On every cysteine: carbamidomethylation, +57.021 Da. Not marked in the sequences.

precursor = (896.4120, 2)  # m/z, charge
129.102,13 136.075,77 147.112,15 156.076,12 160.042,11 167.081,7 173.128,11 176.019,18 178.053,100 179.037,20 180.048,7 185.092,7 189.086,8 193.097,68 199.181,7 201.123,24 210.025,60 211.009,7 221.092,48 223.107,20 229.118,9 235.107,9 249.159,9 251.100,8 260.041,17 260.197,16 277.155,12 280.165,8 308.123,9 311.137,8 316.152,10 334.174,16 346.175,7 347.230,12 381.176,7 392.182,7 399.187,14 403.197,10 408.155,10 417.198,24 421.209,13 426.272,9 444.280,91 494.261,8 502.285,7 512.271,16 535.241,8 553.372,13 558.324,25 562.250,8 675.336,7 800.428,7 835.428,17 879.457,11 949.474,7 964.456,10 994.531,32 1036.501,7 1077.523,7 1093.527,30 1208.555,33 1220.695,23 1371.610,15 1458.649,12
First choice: GYISYDGSNNYNPSLK
Certainty: near certain
Precursor error: -0.9 ppm; Intensity explained: 54%; Bonds covered: 13 of 15; Precursor neutral mass: 1790.809 Da; Residues the ladder does not order: G1-Y2, N10-Y11
Peaks accounted for:
129.102 y1-H2O+
136.075 imm. Y
147.112 y1+
167.081 int(PS-H2O)
173.128 int(IS-CO)
185.092 int(PS)
193.097 a2+
201.123 int(IS)
221.092 b2+
223.107 int(SY-CO)
249.159 int(YI-CO)
251.100 int(SY)
260.197 y2+
277.155 int(YI)
334.174 b3+
347.230 y3+
403.197 b4-H2O+
421.209 b4+
426.272 y4-H2O+
444.280 y4+
558.324 y5+
835.428 y7+
949.474 y8+
1036.501 y9+
1093.527 y10+
1208.555 y11+
1371.610 y12+
1458.649 y13+

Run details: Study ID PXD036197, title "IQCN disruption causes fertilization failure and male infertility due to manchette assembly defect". Material from Mus musculus was analysed. Proteins were subjected to digestion with trypsin. The peptides were measured on Q Exactive HF. Charge deconvolution was applied to those fragments whose charge was readable.